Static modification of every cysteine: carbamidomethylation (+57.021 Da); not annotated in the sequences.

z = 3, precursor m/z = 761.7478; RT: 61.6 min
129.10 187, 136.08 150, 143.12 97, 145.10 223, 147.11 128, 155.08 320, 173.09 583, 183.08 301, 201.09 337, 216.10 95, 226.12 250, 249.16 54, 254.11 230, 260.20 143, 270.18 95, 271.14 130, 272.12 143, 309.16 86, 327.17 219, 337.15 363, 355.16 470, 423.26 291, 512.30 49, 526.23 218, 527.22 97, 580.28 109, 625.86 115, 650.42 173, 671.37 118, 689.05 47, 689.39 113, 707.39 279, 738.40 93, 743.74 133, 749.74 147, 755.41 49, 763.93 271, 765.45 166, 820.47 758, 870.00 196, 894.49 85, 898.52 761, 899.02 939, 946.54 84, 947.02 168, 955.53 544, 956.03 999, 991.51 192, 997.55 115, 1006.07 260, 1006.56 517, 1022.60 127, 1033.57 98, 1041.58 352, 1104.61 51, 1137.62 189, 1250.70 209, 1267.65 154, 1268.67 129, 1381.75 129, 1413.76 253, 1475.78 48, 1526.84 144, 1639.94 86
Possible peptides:
- EAATNGVLLYLDKEDKVYLK selected as M+1 - 0.90
PTMs: none
Molecular formula: C104H168N24O33
Calculated monoisotopic mass: 2281.2206 Da
Matched intensity: 77%
From protein: Cerebellin-4 (CBLN4, Q9NTU7)
Neutral mass: 2282.222 Da (M+1 peak)
Stretches of unproven order: E1-A2, K16-V17
Fragment matches: 147.11 y(1) | 260.20 y(2) | 423.26 y(3) | 650.42 y(5) | 765.45 y(6) | 894.49 y(7) | 1022.60 y(8) | 1137.62 y(9) | 1250.70 y(10) | 625.86 y(10)++ | 1413.76 y(11) | 707.39 y(11)++ | 1526.84 y(12) | 763.93 y(12)++ | 1639.94 y(13) | 820.47 y(13)++ | 870.00 y(14)++ | 898.52 y(15)++ | 955.53 y(16)++ | 1006.07 y(17)++ | 1041.58 y(18)++ | 201.09 b(2) | 272.12 b(3) | 129.10 y(1)-H2O | 946.54 y(16)-H2O++ | 947.02 y(16)-NH3++ | 997.55 y(17)-NH3++ | 183.08 b(2)-H2O | 254.11 b(3)-H2O | 355.16 b(4)-H2O | 526.23 b(6)-H2O | 173.09 a(2) | 755.41 prec-H2O+++ | 216.10 int. TN | 270.18 int. GVL | 271.14 int. NGV | 136.08 Y immonium | 899.02 y(15)++ 13C | 956.03 y(16)++ 13C | 1006.56 y(17)++ 13C

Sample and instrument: Sample organism: Homo sapiens. Proteins were digested with trypsin. Acquired with HCD fragmentation.